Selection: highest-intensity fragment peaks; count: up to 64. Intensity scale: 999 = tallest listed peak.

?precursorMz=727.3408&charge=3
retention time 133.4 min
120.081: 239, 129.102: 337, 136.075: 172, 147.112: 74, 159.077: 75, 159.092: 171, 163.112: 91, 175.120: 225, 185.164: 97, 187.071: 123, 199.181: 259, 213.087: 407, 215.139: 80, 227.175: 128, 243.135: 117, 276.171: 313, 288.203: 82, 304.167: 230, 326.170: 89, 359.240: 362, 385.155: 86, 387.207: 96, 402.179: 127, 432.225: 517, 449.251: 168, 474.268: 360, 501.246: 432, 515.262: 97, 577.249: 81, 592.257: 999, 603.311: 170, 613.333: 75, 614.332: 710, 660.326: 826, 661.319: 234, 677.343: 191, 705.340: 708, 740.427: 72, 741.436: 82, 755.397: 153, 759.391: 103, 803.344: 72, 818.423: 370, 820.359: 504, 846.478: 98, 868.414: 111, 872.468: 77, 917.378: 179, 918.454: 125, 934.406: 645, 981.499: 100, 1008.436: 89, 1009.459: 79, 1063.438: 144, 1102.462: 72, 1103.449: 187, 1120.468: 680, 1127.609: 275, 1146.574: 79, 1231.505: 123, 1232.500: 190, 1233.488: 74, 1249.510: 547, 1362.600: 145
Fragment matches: 120.081 F immonium; 129.102 a1; 159.077 int(EG-CO); 175.120 y1; 187.071 int(EG); 199.181 int(LL-CO); 215.139 int(IE-CO); 227.175 int(LL); 243.135 int(IE); 276.171 a2; 288.203 y2; 304.167 b2; 359.240 y3; 387.207 int(C[Carbamidomethyl]LL); 402.179 int(QC[Carbamidomethyl]L); 432.225 b3; 474.268 y4; 515.262 int(QC[Carbamidomethyl]LL); 592.257 b4; 603.311 y5; 660.326 y6; 677.343 a5; 705.340 b5; 803.344 y7-NH3; 818.423 b6; 820.359 y7; 917.378 y8-NH3; 934.406 y8; 1063.438 y9; 1102.462 y10-H2O; 1103.449 y10-NH3; 1120.468 y10; 1231.505 y11-H2O; 1232.500 y11-NH3; 1249.510 y11; 1362.600 y12
Putative peptide: [Carbamidomethyl]-VFQC[Carbamidomethyl]LLIEGENC[Carbamidomethyl]GEDALR
Match probability: 75%
Other contenders: something else (confidence 25%)

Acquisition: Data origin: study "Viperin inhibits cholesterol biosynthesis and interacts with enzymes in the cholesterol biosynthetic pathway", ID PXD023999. Sample origin: Homo sapiens. Sample details: strain: HEK293T; material: cells; genotype: 3x-FLAG-viperin overexpression; treatment: anti-FLAG pull-down; extract: anti-FLAG immunoprecipitation. Peptides were produced with trypsin as the protease. Fragmentation: HCD; instrument: Orbitrap Fusion.